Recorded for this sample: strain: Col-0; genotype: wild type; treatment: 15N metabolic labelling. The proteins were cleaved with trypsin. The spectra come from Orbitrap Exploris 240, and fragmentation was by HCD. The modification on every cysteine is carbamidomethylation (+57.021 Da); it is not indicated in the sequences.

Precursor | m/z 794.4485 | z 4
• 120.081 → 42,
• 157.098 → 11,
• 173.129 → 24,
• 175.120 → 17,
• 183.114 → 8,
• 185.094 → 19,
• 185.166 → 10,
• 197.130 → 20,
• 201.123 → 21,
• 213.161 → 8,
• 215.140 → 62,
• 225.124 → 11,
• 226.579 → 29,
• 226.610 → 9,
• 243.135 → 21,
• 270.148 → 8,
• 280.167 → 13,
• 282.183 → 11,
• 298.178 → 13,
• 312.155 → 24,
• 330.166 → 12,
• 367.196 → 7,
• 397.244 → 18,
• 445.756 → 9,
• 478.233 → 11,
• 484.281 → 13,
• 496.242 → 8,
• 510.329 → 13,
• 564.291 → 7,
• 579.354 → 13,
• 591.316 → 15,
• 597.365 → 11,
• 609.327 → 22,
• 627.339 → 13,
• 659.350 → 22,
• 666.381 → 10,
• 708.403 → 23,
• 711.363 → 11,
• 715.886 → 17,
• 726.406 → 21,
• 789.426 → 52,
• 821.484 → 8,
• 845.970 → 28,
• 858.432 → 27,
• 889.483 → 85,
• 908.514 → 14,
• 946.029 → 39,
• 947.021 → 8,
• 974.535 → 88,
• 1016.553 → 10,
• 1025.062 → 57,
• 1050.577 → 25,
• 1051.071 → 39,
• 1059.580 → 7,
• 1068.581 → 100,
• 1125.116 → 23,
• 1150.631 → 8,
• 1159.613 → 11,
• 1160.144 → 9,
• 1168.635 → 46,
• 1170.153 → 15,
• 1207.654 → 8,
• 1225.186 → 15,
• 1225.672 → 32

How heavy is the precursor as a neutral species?
3173.765 Da, calculated as (m/z − 1.00728) × 4.

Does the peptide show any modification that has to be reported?
The answer is no.

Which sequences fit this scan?
1. ELSPSIVISLSTGLSLFLGRFVFFNFQR - 99%

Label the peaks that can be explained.
120.081	immonium F
157.098	SP-CO internal
173.129	LS-CO internal
175.120	y1
183.114	LS-H2O internal
185.094	SP internal
185.166	IV-CO internal
201.123	LS internal
213.161	IV internal
215.140	a2
225.124	b2-H2O
243.135	b2
280.167	LSP-H2O internal
298.178	LSP internal
312.155	b3-H2O
330.166	b3
397.244	PSIV internal
496.242	b5-H2O
510.329	PSIVI internal
564.291	y4
597.365	PSIVIS internal
609.327	b6-H2O
627.339	b6
659.350	y10²⁺
708.403	b7-H2O
711.363	y5
715.886	y11²⁺
726.406	b7
789.426	y12²⁺
821.484	b8-H2O
845.970	y13²⁺
858.432	y6
889.483	y14²⁺
908.514	b9-H2O
946.029	y15²⁺
974.535	y16²⁺
1016.553	y17-NH3²⁺
1025.062	y17²⁺
1059.580	y18-H2O²⁺
1068.581	y18²⁺
1125.116	y19²⁺
1168.635	y20²⁺
1225.186	y21²⁺